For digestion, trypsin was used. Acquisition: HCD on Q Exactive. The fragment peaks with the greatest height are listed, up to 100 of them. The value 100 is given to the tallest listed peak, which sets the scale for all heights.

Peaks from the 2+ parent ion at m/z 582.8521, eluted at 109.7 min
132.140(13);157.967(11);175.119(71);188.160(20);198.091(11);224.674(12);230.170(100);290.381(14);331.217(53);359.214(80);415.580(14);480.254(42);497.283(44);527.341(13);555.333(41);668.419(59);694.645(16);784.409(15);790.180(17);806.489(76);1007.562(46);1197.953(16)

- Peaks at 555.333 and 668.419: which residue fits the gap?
  The gap comes to 113.086. The residue that fits is leucine or isoleucine (L/I), residue mass 113.084.

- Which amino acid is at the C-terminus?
  The residue is arginine (R).

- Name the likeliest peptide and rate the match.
  (tmt)-EPVLPPQR
Match probability: 0.95

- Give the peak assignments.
  y1 175.119, cleaved tag 230.170, a1 331.217, b1 359.214, y4-NH3 480.254, y4 497.283, a3 527.341, b3 555.333, b4 668.419, y7 806.489